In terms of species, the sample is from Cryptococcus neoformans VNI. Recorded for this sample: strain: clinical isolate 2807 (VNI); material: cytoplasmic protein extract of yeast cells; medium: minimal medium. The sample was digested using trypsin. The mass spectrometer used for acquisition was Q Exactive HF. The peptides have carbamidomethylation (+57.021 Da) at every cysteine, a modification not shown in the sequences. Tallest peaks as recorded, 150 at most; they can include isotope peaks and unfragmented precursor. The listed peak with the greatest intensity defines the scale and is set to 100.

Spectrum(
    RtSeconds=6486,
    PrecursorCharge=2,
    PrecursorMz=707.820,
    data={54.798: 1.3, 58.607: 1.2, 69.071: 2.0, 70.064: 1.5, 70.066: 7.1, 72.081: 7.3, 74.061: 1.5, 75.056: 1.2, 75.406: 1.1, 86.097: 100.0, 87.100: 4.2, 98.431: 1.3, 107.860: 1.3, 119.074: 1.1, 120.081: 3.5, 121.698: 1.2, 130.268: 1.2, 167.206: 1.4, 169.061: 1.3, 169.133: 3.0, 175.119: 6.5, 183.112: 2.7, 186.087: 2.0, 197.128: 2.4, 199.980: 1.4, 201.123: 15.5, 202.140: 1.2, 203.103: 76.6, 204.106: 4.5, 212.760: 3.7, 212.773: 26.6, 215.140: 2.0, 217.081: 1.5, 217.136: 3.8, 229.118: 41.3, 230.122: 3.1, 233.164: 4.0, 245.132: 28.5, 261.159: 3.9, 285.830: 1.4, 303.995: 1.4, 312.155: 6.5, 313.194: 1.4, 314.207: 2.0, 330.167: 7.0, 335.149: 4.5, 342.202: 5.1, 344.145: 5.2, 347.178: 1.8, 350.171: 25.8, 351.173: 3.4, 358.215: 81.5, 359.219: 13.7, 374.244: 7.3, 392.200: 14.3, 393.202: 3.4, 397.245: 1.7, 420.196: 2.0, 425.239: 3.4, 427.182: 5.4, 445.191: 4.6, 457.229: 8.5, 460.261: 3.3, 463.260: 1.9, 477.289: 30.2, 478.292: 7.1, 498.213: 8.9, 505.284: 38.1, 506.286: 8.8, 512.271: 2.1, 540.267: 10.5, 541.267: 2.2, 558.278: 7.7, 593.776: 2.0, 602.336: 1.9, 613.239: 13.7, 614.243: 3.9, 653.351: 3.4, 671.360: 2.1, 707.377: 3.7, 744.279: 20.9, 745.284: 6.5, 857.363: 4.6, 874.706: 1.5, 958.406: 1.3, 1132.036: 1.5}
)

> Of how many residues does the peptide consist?
11 residues long.

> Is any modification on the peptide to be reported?
No, none to report.

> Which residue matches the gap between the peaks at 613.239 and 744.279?
The gap amounts to 131.040; the matching residue is methionine (M) at residue mass 131.040.

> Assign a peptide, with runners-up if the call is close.
IDLDTIMDYCR (confidence 0.99)

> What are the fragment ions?
- y1, 175.119
- y2, 335.149
- y3, 498.213
- y4, 613.239
- y5, 744.279
- y6, 857.363
- y7, 958.406
- b2, 229.118
- b3, 342.202
- b4, 457.229
- b5, 558.278
- b6, 671.360
- b5-H2O, 540.267
- b6-H2O, 653.351
- a2, 201.123
- a3, 314.207
- internal-LDT-H2O, 312.155
- internal-LDT, 330.167
- internal-DLD, 344.145
- internal-DLDT, 445.191
- immonium T, 74.061
- immonium L/I, 86.097
- immonium L/I isotope, 87.100
- b2 isotope, 230.122
- b5-H2O isotope, 541.267
- y4 isotope, 614.243
- y5 isotope, 745.284

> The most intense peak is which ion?
m/z 86.097, ion immonium L/I, the immonium ion of leucine or isoleucine.

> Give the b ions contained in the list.
b2, b3, b4, b5 and b6.

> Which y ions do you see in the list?
y1, y2, y3, y4, y5, y6 and y7.